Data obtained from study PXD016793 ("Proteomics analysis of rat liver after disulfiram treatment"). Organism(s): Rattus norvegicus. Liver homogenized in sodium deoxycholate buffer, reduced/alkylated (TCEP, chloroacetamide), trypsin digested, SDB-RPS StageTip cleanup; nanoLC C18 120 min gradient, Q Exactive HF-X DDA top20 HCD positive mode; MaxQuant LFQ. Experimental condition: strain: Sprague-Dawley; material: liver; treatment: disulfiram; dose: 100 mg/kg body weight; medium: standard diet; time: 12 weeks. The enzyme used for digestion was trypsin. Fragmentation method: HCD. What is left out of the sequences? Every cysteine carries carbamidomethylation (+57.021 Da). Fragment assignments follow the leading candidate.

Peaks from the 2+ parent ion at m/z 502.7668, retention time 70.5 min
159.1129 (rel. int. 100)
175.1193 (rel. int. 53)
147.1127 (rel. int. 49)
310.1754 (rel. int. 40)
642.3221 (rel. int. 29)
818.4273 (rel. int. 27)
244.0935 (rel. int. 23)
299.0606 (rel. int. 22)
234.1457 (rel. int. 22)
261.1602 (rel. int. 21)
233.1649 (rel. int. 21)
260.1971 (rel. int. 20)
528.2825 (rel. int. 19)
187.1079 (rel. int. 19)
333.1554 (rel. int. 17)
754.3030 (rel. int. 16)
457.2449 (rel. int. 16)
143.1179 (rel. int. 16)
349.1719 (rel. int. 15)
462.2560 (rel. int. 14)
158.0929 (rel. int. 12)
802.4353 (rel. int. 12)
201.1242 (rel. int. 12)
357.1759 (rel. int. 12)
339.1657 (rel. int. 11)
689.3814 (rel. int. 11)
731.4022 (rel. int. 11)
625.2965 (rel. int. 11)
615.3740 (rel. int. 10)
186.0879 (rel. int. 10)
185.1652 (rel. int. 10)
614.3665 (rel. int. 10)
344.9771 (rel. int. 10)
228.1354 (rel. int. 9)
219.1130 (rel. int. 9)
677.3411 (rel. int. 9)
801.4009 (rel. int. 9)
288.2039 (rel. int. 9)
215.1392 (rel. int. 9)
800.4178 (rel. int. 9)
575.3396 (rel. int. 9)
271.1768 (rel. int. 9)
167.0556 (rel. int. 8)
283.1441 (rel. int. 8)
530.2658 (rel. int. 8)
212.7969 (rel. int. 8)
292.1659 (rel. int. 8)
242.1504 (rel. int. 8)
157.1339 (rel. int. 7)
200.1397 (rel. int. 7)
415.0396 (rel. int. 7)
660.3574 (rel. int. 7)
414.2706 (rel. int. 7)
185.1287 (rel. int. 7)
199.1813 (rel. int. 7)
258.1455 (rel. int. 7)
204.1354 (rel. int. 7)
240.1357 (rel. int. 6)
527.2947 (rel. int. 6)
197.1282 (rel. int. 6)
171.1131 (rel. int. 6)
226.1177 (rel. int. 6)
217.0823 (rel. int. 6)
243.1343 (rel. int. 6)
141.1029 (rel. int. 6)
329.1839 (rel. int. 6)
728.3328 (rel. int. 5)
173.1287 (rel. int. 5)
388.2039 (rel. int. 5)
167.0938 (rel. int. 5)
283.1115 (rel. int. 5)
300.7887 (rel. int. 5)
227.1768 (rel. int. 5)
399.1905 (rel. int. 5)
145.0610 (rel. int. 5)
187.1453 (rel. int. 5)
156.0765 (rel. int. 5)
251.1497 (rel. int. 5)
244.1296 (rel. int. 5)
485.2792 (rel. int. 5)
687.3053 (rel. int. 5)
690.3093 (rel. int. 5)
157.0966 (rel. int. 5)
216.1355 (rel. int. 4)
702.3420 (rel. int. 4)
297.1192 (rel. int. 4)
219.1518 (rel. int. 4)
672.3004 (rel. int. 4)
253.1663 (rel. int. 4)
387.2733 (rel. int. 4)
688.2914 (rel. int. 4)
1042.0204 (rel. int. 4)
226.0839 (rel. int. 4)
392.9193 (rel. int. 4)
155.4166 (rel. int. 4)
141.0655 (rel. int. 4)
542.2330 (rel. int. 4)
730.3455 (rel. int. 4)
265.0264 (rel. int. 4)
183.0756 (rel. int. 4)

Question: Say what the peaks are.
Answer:
147.1127  y1 +K
234.1457  y2 +S
349.1719  y3 +D
462.2560  y4 +L
575.3396  y5 +L
689.3814  y6 +N
818.4273  y7 +E
187.1079  b2 +SV
216.1355  y2-H2O
800.4178  y7-H2O
801.4009  y7-NH3
159.1129  a2
339.1657  ENL-H2O internal
357.1759  ENL internal

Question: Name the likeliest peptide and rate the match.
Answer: SVENLLDSK
How sure: very high, 99%
Other possibilities: none in contention
Likely also present: M[Oxidation]YKEEGLNAFYK, charge 3, m/z 503.58; its peaks: y2 310.1754, y3 457.2449, y4 528.2825, y5 642.3221, b6 754.3030